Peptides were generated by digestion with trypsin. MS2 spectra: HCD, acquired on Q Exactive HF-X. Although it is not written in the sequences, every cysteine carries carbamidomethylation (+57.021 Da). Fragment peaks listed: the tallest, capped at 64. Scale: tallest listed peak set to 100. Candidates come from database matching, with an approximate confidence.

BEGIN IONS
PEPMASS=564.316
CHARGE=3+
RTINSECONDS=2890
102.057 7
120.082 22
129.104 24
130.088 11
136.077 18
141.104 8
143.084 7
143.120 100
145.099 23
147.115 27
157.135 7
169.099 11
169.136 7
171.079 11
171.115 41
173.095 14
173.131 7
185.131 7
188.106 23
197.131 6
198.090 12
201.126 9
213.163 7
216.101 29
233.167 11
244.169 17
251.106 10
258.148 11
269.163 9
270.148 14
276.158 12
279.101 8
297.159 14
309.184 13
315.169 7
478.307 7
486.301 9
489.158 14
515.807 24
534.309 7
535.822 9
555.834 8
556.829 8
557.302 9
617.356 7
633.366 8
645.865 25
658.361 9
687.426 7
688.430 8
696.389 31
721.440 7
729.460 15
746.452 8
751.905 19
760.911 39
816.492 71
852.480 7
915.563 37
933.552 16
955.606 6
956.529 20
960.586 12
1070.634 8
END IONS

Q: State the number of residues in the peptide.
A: Its length is 15 residues.

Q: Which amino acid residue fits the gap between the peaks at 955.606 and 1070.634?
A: The gap is 115.028, which matches aspartate (D), residue mass 115.027.

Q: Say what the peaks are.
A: 147.115 is y1+ | 276.158 is y2+ | 486.301 is y4+ | 955.606 is y8+ | 478.307 is y8++ | 1070.634 is y9+ | 535.822 is y9++ | 617.356 is y10++ | 645.865 is y11++ | 696.389 is y12++ | 760.911 is y13++ | 171.115 is b2+ | 129.104 is y1-H2O+ | 130.088 is y1-NH3+ | 258.148 is y2-H2O+ | 751.905 is y13-H2O++ | 143.120 is a2+ | 102.057 is Imm-E | 136.077 is Imm-Y

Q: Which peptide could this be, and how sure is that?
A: AVETGYDSIRLPIEK
ID confidence: secure